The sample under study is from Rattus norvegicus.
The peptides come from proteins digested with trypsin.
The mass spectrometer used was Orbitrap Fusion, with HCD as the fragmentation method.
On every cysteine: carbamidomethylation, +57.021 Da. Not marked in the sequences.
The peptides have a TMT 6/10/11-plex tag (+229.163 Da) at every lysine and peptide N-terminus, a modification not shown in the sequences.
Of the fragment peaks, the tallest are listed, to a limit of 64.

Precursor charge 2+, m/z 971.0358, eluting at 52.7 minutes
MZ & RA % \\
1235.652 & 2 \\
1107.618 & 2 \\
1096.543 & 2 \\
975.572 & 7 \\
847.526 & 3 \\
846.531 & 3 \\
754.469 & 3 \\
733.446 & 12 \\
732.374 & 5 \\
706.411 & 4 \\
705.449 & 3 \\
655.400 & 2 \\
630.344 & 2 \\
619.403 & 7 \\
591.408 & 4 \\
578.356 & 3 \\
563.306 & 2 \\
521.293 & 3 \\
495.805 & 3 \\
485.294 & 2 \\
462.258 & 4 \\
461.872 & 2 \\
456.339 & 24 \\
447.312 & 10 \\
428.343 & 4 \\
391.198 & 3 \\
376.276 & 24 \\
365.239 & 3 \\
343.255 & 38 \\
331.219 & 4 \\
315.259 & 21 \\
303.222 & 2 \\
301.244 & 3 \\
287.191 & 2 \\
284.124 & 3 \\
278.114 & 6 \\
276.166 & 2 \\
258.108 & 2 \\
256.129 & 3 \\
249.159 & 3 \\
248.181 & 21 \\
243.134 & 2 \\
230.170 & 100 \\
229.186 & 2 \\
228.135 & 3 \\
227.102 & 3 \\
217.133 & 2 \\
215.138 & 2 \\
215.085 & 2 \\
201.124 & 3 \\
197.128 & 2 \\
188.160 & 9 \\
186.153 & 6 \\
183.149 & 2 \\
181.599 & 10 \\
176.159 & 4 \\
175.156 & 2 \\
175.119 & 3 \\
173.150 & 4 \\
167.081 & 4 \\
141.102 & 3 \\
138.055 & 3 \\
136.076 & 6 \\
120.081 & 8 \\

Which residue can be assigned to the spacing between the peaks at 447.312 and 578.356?
gap=131.044; residue=methionine (M); residue mass=131.040

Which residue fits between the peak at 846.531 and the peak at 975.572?
It works out to 129.041, which fits glutamate (E) (residue mass 129.043).

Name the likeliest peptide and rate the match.
LLYNLEMEQMAK [0.99]

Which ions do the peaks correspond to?
* 376.276 = y1 +K
* 447.312 = y2 +A
* 578.356 = y3 +M
* 706.411 = y4 +Q
* 343.255 = b1 +L
* 456.339 = b2 +L
* 619.403 = b3 +Y
* 733.446 = b4 +N
* 846.531 = b5 +L
* 975.572 = b6 +E
* 1235.652 = b8 +ME
* 315.259 = a1
* 428.343 = a2
* 591.408 = a3
* 705.449 = a4
* 391.198 = int LYN
* 136.076 = immonium Y
* 230.170 = cleaved tag

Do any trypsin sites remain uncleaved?
The peptide contains none.